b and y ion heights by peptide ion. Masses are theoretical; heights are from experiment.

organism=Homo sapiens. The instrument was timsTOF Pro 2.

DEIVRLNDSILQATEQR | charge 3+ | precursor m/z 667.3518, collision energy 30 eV
366.6854	87	y6^2
423.2274	46	y7^2
432.2201	46	y3
479.7694	77	y8^2
521.7618	63	b9^2
533.2678	100	y4
578.3038	98	b10^2
604.3049	54	y5
613.3304	21	b5
634.8459	100	b11^2
726.4145	35	b6
732.3635	54	y6
821.9472	67	y14^2
840.4574	9	b7
845.4476	59	y7
955.4843	27	b8
958.5316	51	y8
1042.5164	56	b9
1155.6005	35	b10
1268.6844	17	b11

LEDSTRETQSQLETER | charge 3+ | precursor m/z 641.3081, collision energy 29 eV
405.2092	20	y3
431.7169	50	y7^2
530.7489	33	b9^2
534.2518	50	y4
647.3359	45	y5
759.3575	43	b13^2
775.3945	26	y6
782.8817	48	y13^2
831.3843	100	b7
840.3952	61	y14^2
862.4265	30	y7
874.4026	60	b15^2
904.9165	33	y15^2
932.4319	35	b8
990.4850	17	y8
1060.4906	35	b9
1091.5327	33	y9
1147.5226	6	b10
1275.5812	29	b11

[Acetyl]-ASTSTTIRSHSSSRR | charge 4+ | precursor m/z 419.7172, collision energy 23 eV
408.7072	76	y7^2
486.7578	58	y8^2
505.2841	10	y4
543.2997	100	y9^2
593.8236	66	y10^2
644.3475	74	y11^2
687.8635	98	y12^2
704.3461	60	b7
738.3873	74	y13^2

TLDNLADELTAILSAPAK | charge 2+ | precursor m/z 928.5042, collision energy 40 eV
315.2027	51	y3
386.2398	54	y4
473.2718	58	y5
557.2930	64	b5
586.3559	33	y6
628.3301	51	b6
699.4399	13	y7
743.3570	88	b7
770.4771	100	y8
871.5247	70	y9
984.6088	62	y10
1086.5314	27	b10
1113.6514	37	y11
1228.6783	42	y12
1299.7155	31	y13
1526.8424	34	y15